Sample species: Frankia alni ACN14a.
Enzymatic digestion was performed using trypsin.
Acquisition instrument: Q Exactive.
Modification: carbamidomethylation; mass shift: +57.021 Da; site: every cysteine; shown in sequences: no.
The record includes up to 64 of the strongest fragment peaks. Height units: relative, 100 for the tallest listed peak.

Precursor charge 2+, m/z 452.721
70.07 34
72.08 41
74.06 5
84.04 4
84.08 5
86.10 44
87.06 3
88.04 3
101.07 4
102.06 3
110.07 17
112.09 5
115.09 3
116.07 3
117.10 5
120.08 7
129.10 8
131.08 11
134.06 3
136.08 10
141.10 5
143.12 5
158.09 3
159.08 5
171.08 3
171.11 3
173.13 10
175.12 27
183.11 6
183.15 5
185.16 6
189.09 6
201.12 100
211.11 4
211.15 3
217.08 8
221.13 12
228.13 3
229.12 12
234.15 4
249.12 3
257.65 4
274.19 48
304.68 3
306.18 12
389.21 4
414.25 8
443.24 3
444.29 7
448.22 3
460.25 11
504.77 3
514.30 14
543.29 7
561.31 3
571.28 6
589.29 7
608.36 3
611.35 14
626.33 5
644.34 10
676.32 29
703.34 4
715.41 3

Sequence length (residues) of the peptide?
Residue count: 8.

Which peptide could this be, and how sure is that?
DLSEADVR - 0.99

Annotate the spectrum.
y(1) (175.12) | y(2) (274.19) | y(3) (389.21) | y(4) (460.25) | y(5) (589.29) | y(6) (676.32) | b(2) (229.12) | y(1)-NH3 (158.09) | y(5)-H2O (571.28) | b(2)-H2O (211.11) | a(1) (88.04) | a(2) (201.12) | int SE-CO (189.09) | int SE (217.08) | imm V (72.08) | imm E-H2O (84.04) | imm L/I (86.10) | imm E (102.06) | imm R-NH3 (112.09)
Probable second peptide in the scan: AVRTDTVPPIER, 3+, precursor 451.92. Ions: b(2) (171.11) | y(4) (514.30) | b(5) (543.29) | y(5) (611.35) | b(6) (644.34)